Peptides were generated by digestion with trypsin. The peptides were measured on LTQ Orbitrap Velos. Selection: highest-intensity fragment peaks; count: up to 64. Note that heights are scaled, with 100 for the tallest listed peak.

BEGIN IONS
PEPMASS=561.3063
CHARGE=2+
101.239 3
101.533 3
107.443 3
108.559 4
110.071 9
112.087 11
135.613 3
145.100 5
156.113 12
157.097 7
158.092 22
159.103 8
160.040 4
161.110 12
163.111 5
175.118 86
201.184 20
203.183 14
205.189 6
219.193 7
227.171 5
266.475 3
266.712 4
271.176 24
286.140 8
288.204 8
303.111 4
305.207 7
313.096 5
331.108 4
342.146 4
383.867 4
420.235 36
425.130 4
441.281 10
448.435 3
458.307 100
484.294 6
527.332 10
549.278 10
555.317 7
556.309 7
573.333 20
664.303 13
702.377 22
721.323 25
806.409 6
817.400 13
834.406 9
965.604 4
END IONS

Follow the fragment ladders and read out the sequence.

For precursor m/z 561.3063 and charge 2+: neutral mass 1120.598 Da.

y ladder as read from the C-terminus, with water plus a proton (19.018) as the base:
y1 175.118: +156.100 = R
y2 288.204: +113.086 = L/I
y4 458.307: +170.103 = a gap, perhaps A + V, or G + L/I
y5 573.333: +115.026 = a mass that would fit D
y6 702.377: +129.044 = E
Last y ion to MH+: 419.23 = D with the terminal +304.21

Starting from a proton (1.007), the b series reads from the N-terminus:
b1 420.235: +419.228 = D with the terminal +304.21
b2 549.278: +129.043 = E
b3 664.303: +115.025 = a mass that would fit D
b4 721.323: +57.020 = G
b5 834.406: +113.083 = L/I
Remainder from the last b ion to MH+ minus water: 269.19 = a gap, perhaps L/I + R

Putting the steps together: (+304.21)-DE[115.025]GLLR. This is not a full sequence. I and L are not distinguished.

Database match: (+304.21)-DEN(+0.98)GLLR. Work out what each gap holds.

N(+0.98) accounts for the 115.025 gap (calc. 115.027).
Peptide mass: 1120.603 Da (calculated).

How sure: 95%
Fragment assignments: 458.31 (y4), 175.12 (y1), 420.24 (b1), 721.32 (b4), 271.18 (y2-NH3), 702.38 (y6), 158.09 (y1-NH3), 573.33 (y5), 817.40 (b5-NH3), 664.30 (b3), 112.09 (immonium R-NH3), 441.28 (y4-NH3), 549.28 (b2), 834.41 (b5), 286.14 (int N(+0.98)GL), 288.20 (y2), 556.31 (y5-NH3), 806.41 (a5)